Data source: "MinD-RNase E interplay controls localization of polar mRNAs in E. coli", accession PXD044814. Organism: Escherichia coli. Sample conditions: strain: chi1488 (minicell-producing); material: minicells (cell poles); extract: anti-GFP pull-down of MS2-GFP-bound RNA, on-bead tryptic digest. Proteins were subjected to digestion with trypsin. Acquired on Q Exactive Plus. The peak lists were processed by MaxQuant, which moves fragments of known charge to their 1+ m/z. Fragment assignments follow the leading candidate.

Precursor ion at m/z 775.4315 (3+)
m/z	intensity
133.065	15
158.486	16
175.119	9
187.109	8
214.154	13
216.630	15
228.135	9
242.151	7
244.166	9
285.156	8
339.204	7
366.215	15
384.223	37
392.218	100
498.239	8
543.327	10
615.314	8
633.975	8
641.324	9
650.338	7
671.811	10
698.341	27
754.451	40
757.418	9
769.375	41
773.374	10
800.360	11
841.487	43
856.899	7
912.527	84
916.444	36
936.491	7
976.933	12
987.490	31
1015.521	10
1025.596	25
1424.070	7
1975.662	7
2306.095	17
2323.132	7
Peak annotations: 175.119 y1 +R | 754.451 y6 | 841.487 y7 +S | 912.527 y8 +A | 1025.596 y9 +I | 615.314 b6 | 650.338 b13++ | 641.324 b13-H2O++ | 242.151 int(GAI) | 339.204 int(PQI)
Best hit: ATANKEVLLC[Carbamidomethyl]AGAIASPQILQR [probable]
Modified residues: carbamidomethylation on C10; Molecular formula: C100H174N30O31S; Error: +1.9 ppm; Share of listed intensity explained: 31%; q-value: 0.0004; Source protein: Oxygen-dependent choline dehydrogenase (betA, Q8X6C6); Measured neutral mass: 2323.273 Da; Order not fixed by the main ion series: A1-E6, V7-A13, P17-Q21